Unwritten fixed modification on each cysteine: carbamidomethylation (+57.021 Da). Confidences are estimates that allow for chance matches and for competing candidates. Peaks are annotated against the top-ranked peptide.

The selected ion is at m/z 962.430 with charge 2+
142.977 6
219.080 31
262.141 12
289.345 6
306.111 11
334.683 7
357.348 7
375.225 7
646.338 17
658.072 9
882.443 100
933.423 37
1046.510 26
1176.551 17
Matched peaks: b2 at 219.080, y2 at 262.141, b3 at 306.111, y3 at 375.225, y6 at 646.338, y9 at 933.423, y10 at 1046.510
Putative peptide: M(ox)ASSNEIEIGDDGVDLDK
Match confidence: probable, 90%
Calculated monoisotopic mass: 1922.8415 Da | Matched intensity: 48% | Bonds covered: 7 of 17

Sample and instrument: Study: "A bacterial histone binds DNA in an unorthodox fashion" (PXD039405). Sample conditions: organism: Bdellovibrio bacteriovorus; material: cells; extract: whole cell extract; method: Q Exactive, HCD, 120 min gradient. Proteins were cut into peptides with trypsin. Note that fragmentation was by HCD.